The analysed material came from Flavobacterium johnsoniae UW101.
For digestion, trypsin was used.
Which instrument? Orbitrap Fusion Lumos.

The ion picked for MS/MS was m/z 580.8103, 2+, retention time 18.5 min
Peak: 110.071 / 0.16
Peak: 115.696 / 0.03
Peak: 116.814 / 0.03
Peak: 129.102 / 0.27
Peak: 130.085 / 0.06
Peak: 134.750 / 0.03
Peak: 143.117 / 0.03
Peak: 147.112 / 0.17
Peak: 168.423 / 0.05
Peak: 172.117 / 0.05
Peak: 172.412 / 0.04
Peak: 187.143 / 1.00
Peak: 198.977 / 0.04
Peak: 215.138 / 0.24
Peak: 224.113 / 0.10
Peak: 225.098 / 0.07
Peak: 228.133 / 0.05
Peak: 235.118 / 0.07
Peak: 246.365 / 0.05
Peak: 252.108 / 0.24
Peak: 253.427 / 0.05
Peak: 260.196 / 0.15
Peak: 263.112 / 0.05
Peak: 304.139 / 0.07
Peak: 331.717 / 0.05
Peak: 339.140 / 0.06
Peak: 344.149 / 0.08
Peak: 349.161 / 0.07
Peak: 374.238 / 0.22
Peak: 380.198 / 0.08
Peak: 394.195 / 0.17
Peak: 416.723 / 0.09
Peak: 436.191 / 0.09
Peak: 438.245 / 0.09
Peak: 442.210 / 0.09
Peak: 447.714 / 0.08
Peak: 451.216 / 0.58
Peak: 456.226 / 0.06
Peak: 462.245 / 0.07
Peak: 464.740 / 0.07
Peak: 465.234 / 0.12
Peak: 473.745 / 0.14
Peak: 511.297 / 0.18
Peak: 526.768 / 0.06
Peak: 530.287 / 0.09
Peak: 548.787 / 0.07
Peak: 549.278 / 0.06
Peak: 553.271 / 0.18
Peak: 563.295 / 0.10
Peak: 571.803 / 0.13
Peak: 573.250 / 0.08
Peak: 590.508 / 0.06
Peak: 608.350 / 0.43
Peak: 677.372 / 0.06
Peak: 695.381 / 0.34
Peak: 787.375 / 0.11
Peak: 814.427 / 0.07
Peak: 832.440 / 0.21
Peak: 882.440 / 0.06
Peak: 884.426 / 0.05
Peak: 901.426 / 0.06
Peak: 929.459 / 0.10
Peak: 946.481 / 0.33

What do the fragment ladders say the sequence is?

The precursor at m/z 580.8103, charge 2+, has a neutral mass of 1159.606 Da.

The y series is read from the C-terminus and starts from water plus a proton (19.018):
y1 147.112: +128.094 = K
y2 260.196: +113.084 = L/I
y3 374.238: +114.042 = N
y4 511.297: +137.059 = H
y5 608.350: +97.053 = P
y6 695.381: +87.031 = S
y7 832.440: +137.059 = H
y8 946.481: +114.041 = N
End of the y ladder to MH+: 214.13 = maybe L/I + T; order not shown

b ions read from the N-terminal end; the starting point is a proton (1.007):
b2 215.138: +214.131 = maybe L/I + T; order not shown
b? 553.271: +338.133 = a stretch of undetermined residues
b? 787.375: +234.104 = maybe A + Y, or F + S, or H + P; order not shown
b? 901.426: +114.051 = N
End of the b ladder to MH+ - H2O: 241.18 = maybe K + L/I; order not shown

So far the sequence reads (214.131 Da)NHSPHNLK, with masses in place of the unread parts. Read L as L or I.

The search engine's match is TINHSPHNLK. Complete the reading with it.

214.131 = TI (calculated 214.132)
Peptide mass: 1159.610 Da (calculated).

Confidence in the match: very high, 99%
Peak identities: 187.143 a2, 451.216 b8++, 608.350 y5, 695.381 y6, 946.481 y8, 129.102 y1-H2O, 215.138 b2, 252.108 internal NH, 374.238 y3, 832.440 y7, 511.297 y4, 553.271 b5, 147.112 y1, 394.195 b7++, 110.071 H immonium, 260.196 y2, 473.745 y8++, 571.803 prec-H2O++, 465.234 y8-NH3++, 787.375 b7, 224.113 internal NH-CO, 929.459 y8-NH3, 530.287 y9++, 416.723 y7++, 442.210 b8-H2O++, 436.191 internal NHSP, 814.427 y7-H2O, 235.118 internal PH, 462.245 internal PHNL, 225.098 internal HS, 349.161 internal PHN, 464.740 y8-H2O++, 677.372 y6-H2O, 339.140 internal NHS, 901.426 b8, 130.085 y1-NH3, 228.133 internal IN